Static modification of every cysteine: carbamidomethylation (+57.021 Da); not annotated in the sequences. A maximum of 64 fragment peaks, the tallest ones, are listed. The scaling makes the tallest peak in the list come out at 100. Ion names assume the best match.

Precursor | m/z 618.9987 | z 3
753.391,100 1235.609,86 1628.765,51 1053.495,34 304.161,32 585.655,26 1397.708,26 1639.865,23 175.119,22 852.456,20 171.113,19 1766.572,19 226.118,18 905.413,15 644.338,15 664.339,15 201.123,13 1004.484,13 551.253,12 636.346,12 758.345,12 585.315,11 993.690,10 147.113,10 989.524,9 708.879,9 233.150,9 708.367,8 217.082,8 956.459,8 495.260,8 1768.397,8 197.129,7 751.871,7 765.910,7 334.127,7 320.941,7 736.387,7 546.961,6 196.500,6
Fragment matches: 175.12 [y(1) +R], 753.39 [y(6)], 852.46 [y(7) +V], 989.52 [y(8) +H], 495.26 [y(8)++], 644.34 [y(11)++ +GLQ], 708.37 [y(12)++ +Q], 585.32 [y(15)+++ +PQI], 1397.71 [y(12)-H2O], 1639.87 [y(14)-NH3], 171.11 [a(2)]
Proposed sequence: TPQIQGLQHVSLQSYR, probability 0.90
PTMs: none
Chemical formula: C81H131N25O25
Theoretical neutral mass: 1853.9748 Da
Precursor mass error: -0.3 ppm
Bond coverage: 7 of 15
Source protein: tRNA-uridine aminocarboxypropyltransferase 1 (CELE_Y53C12A.10, B7WNB4)
Position in protein: 146-161
Protein's organism: Caenorhabditis elegans
Neutral mass: 1853.974 Da
Residues whose order the peaks leave open: P2-I4, G6-Q8, S11-Y15

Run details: The sample originates from Caenorhabditis elegans. The sample: material: whole worm lysate, RNA bait pulldown; time: gravid adult; medium: NGM plates with E. coli HB101. Protein cleavage by trypsin. Spectrometer: Q Exactive. These are deconvoluted peaks, so an ion of higher charge, the precursor included, can appear at its 1+ m/z.